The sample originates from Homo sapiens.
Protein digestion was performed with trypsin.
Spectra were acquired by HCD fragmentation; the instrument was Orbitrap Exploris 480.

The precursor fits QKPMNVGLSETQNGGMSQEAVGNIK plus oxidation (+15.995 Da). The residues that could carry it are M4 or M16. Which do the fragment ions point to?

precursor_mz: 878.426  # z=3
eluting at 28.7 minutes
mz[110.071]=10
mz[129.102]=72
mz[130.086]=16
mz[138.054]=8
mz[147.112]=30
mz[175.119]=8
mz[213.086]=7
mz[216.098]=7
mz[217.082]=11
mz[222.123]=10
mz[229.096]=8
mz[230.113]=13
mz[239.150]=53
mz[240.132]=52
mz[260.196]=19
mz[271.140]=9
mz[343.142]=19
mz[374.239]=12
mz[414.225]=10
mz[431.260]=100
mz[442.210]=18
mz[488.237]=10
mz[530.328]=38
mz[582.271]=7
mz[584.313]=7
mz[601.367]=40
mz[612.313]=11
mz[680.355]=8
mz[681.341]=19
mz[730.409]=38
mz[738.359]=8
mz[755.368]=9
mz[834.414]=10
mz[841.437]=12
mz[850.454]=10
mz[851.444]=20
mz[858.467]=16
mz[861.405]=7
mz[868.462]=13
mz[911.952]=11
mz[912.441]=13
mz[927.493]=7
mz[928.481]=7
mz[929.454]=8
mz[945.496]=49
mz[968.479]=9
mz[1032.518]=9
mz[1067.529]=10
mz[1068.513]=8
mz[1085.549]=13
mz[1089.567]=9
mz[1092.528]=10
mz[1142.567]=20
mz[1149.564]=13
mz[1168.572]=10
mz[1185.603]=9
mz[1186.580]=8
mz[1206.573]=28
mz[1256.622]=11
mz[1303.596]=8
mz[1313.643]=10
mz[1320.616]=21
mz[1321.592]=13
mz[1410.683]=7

The modification lies on M16, hence QKPMNVGLSETQNGGM[+15.9949]SQEAVGNIK. For y11 at 1149.564, y12 at 1206.573 and y13 at 1320.616, M16 gives a match and placement on M4 gives none.

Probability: 0.99
Peak assignments: {"y4": 431.260, "y1-18": 129.102, "b2-18": 239.150, "b2-17": 240.132, "y9": 945.496, "y6": 601.367, "y7": 730.409, "y5": 530.328, "y1": 147.112, "y12": 1206.573, "y13": 1320.616, "b8-17": 851.444, "int PMN": 343.142, "y2": 260.196, "b6-17": 681.341, "int PMNV": 442.210, "y8": 858.467, "y1-17": 130.086, "y11-64": 1085.549, "y11": 1149.564, "b8": 868.462, "int TQ": 230.113, "y8-17": 841.437, "y3": 374.239, "int PMNVGL": 612.313, "int SE": 217.082, "y13-64": 1256.622, "b11-17": 1168.572, "b12": 1313.643, "b8-18": 850.454, "y10": 1092.528, "b11": 1185.603, "int NVG": 271.140, "b6-18": 680.355, "y13-17": 1303.596, "b7-17": 738.359, "b5-17": 582.271, "int SQ": 216.098, "y9-18": 927.493, "y9-17": 928.481}